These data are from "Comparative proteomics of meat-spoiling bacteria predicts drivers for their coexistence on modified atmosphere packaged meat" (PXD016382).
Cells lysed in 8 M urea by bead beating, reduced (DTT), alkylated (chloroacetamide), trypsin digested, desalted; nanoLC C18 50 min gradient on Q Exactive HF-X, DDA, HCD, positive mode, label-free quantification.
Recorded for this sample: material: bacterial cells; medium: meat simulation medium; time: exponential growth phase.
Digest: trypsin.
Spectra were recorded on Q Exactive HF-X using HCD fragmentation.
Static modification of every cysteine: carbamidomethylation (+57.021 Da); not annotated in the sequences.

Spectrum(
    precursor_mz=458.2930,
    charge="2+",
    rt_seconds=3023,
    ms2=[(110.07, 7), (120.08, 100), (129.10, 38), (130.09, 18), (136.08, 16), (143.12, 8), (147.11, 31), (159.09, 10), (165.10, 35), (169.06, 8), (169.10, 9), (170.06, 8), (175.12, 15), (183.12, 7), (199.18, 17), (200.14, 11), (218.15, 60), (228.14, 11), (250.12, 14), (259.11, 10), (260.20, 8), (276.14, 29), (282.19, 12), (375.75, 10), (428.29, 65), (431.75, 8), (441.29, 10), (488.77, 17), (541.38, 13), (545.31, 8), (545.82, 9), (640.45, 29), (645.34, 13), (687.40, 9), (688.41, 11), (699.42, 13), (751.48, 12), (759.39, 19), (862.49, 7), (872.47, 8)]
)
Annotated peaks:
ion	m/z
y1	147.11
y2	260.20
y4	428.29
y5	541.38
y6	640.45
b2	276.14
y1-H2O	129.10
y1-NH3	130.09
y7-NH3	751.48
b2-NH3	259.11
PA internal	169.10
QV-CO internal	200.14
QV internal	228.14
IPA internal	282.19
imm(F)	120.08
Peptide: FQVIPAIK, 99%
Chemical formula: C45H74N10O10
Calculated mass: 914.5589 Da
Precursor error: +13.6 ppm
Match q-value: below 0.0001
From protein: AIPR family protein (MX635_10180, A0AAW8RAR8)
Taxon: Carnobacterium divergens
Order taken from the database: F1-Q2, P5-A6